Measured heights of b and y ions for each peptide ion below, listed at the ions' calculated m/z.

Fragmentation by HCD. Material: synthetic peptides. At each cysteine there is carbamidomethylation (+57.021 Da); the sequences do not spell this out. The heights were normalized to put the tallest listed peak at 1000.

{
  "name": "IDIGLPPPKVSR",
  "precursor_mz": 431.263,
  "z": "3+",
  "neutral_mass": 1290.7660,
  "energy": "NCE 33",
  "ions": [[175.119, 100, "y1"], [229.118, 280, "b2"], [293.687, 130, "y5 2+"], [342.214, 540, "y6 2+"], [361.219, 40, "y3"], [390.740, 1000, "y7 2+"], [399.224, 40, "b4"], [447.282, 20, "y8 2+"], [475.793, 50, "y9 2+"], [489.314, 30, "y4"], [532.335, 40, "y10 2+"], [586.367, 310, "y5"], [683.420, 360, "y6"], [780.473, 860, "y7"], [950.578, 80, "y9"]]
}

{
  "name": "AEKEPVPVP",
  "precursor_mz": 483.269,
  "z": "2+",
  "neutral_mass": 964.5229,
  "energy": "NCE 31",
  "ions": [[116.071, 1000, "y1"], [201.087, 230, "b2"], [215.139, 50, "y2"], [312.192, 40, "y3"], [376.203, 230, "b7 2+"], [458.225, 100, "b4"], [555.277, 120, "b5"], [654.346, 640, "b6"], [751.398, 40, "b7"], [850.467, 270, "b8"]]
}

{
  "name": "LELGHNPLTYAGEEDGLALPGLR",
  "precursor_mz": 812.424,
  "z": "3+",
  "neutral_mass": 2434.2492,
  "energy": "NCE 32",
  "ions": [[175.119, 110, "y1"], [243.134, 110, "b2"], [345.224, 30, "y3"], [381.201, 20, "b7 2+"], [442.277, 1000, "y4"], [488.267, 40, "b9 2+"], [550.298, 60, "b5"], [555.361, 450, "y5"], [569.798, 40, "b10 2+"], [605.317, 40, "b11 2+"], [626.398, 800, "y6"], [633.828, 30, "b12 2+"], [664.341, 260, "b6"], [698.349, 30, "b13 2+"], [739.482, 120, "y7"], [761.394, 60, "b7"], [796.504, 440, "y8"], [848.894, 40, "b16 2+"], [874.478, 150, "b8"], [911.531, 380, "y9"], [975.526, 170, "b9"], [1040.573, 240, "y10"], [1138.589, 100, "b10"], [1169.616, 70, "y11"], [1209.626, 170, "b11"], [1226.638, 250, "y12"], [1266.648, 80, "b12"], [1297.675, 60, "y13"], [1395.690, 40, "b13"], [1524.733, 10, "b14"]]
}

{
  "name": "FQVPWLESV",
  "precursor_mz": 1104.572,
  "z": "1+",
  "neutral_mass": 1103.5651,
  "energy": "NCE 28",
  "ions": [[205.118, 20, "y2"], [276.134, 160, "b2"], [375.203, 80, "b3"], [447.245, 50, "y4"], [472.255, 20, "b4"], [633.324, 20, "y5"], [658.335, 50, "b5"], [730.377, 1000, "y6"], [771.419, 140, "b6"], [829.445, 160, "y7"], [900.461, 90, "b7"], [987.493, 30, "b8"]]
}

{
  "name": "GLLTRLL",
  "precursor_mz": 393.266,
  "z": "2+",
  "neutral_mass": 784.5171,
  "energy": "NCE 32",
  "ions": [[132.102, 20, "y1"], [171.113, 120, "b2"], [245.186, 20, "y2"], [308.213, 20, "y5 2+"], [401.287, 70, "y3"], [502.335, 710, "y4"], [541.346, 30, "b5"], [615.419, 1000, "y5"]]
}

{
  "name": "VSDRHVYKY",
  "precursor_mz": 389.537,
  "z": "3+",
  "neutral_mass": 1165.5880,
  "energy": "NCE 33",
  "ions": [[182.081, 210, "y1"], [187.108, 20, "b2"], [298.151, 150, "b5 2+"], [310.176, 500, "y2"], [347.685, 40, "b6 2+"], [458.236, 130, "b4"], [473.239, 80, "y3"], [490.751, 50, "y7 2+"], [493.264, 20, "b8 2+"], [534.267, 310, "y8 2+"], [595.295, 1000, "b5"], [694.363, 90, "b6"], [857.426, 40, "b7"]]
}

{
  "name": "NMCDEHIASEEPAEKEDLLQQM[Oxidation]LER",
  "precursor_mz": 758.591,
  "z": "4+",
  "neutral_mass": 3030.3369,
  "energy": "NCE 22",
  "ions": [[175.119, 77, "y1"], [246.091, 269, "b2"], [304.162, 77, "y2"], [346.673, 38, "y5 2+"], [410.703, 115, "y6 2+"], [417.246, 77, "y3"], [450.671, 77, "b7 2+"], [467.245, 77, "y7 2+"], [486.189, 115, "b8 2+"], [529.705, 38, "b9 2+"], [564.281, 115, "y4"], [572.626, 385, "y14 3+"], [594.226, 115, "b10 2+"], [658.748, 461, "b11 2+"], [692.340, 308, "y5"], [700.295, 38, "b18 3+"], [737.989, 77, "b19 3+"], [780.675, 77, "b20 3+"], [787.250, 38, "b6"], [809.909, 38, "y13 2+"], [820.398, 269, "y6"], [837.739, 77, "y21 3+"], [858.435, 1000, "y14 2+"], [876.082, 77, "y22 3+"], [922.957, 115, "y15 2+"], [929.425, 961, "y23 3+"], [973.105, 38, "y24 3+"], [987.478, 38, "y16 2+"], [993.396, 77, "b17 2+"], [1030.994, 115, "y17 2+"], [1049.938, 192, "b18 2+"], [1066.512, 115, "y18 2+"], [1106.480, 115, "b19 2+"], [1316.488, 77, "b11"]]
}

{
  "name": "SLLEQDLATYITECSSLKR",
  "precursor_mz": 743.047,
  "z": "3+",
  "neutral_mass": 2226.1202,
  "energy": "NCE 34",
  "ions": [[175.119, 280, "y1"], [201.123, 860, "b2"], [314.207, 200, "b3"], [440.221, 100, "y7 2+"], [490.745, 90, "y8 2+"], [547.287, 40, "y9 2+"], [590.362, 90, "y5"], [628.819, 50, "y10 2+"], [679.343, 140, "y11 2+"], [714.861, 130, "y12 2+"], [750.393, 230, "y6"], [771.403, 140, "y13 2+"], [828.917, 110, "y14 2+"], [879.435, 230, "y7"], [892.946, 100, "y15 2+"], [957.467, 150, "y16 2+"], [980.483, 1000, "y8"], [1014.009, 90, "y17 2+"], [1093.567, 490, "y9"], [1256.630, 490, "y10"], [1357.678, 510, "y11"], [1428.715, 290, "y12"], [1541.799, 40, "y13"]]
}

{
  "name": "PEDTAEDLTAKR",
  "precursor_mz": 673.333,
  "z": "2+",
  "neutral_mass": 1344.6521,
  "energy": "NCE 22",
  "ions": [[175.119, 170, "y1"], [227.103, 520, "b2"], [342.130, 650, "b3"], [443.177, 220, "b4"], [514.214, 210, "b5"], [560.286, 1000, "y10 2+"], [588.383, 530, "y5"], [624.807, 240, "y11 2+"], [643.257, 170, "b6"], [703.410, 280, "y6"], [758.284, 230, "b7"], [832.452, 260, "y7"], [903.489, 200, "y8"], [1004.537, 260, "y9"], [1119.564, 800, "y10"]]
}

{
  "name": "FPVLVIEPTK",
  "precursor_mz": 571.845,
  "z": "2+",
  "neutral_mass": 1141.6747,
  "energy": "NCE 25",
  "ions": [[147.113, 40, "y1"], [245.128, 320, "b2"], [344.197, 230, "b3"], [345.213, 160, "y3"], [449.784, 30, "y8 2+"], [457.281, 150, "b4"], [474.256, 80, "y4"], [498.310, 1000, "y9 2+"], [556.349, 110, "b5"], [587.340, 260, "y5"], [669.433, 40, "b6"], [686.408, 410, "y6"], [798.476, 50, "b7"], [799.492, 540, "y7"], [898.561, 400, "y8"], [995.614, 70, "y9"]]
}

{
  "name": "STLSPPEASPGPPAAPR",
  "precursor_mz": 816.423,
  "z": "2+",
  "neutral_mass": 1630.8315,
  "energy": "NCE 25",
  "ions": [[189.087, 10, "b2"], [272.172, 20, "y2"], [302.171, 20, "b3"], [389.203, 60, "b4"], [486.256, 10, "b5"], [573.799, 20, "y12 2+"], [608.352, 10, "y6"], [622.325, 1000, "y13 2+"], [665.841, 110, "y14 2+"], [722.383, 10, "y15 2+"], [762.426, 90, "y8"], [783.388, 20, "b8"], [849.458, 50, "y9"], [870.420, 30, "b9"], [920.495, 20, "y10"], [1146.590, 60, "y12"], [1243.643, 130, "y13"], [1330.675, 20, "y14"]]
}

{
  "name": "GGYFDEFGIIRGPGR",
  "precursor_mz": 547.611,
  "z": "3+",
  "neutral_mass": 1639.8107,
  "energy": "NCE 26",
  "ions": [[278.114, 140, "b3"], [328.204, 10, "y6 2+"], [384.746, 10, "y7 2+"], [413.256, 60, "y8 2+"], [425.182, 10, "b4"], [486.791, 130, "y9 2+"], [551.312, 210, "y10 2+"], [608.825, 850, "y11 2+"], [682.359, 1000, "y12 2+"], [763.891, 80, "y13 2+"]]
}